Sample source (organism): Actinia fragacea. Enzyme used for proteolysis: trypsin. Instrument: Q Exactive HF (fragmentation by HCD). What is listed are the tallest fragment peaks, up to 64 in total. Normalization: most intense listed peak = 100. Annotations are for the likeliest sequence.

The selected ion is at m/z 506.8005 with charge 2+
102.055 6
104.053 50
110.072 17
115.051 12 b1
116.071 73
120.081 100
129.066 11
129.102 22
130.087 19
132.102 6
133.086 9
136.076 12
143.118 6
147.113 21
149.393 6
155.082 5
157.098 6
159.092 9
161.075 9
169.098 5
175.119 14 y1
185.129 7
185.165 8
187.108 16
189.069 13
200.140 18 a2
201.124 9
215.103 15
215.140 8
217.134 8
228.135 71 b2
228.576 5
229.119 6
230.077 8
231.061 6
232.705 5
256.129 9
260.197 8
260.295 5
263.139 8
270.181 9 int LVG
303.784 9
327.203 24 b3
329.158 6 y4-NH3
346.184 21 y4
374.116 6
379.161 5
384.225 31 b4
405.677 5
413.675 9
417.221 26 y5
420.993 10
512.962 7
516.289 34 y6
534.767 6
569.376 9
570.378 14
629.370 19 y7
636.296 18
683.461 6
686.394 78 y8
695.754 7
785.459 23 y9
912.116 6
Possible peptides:
1) [+43.0058]-ALVGIVAGGGR: 90%
Modified residues: carbamylation on the N-terminus | Chemical formula: C43H77N15O13 | Precursor mass error: +3.9 ppm | Observed mass: 1011.586 Da | Residues the ladder does not order: none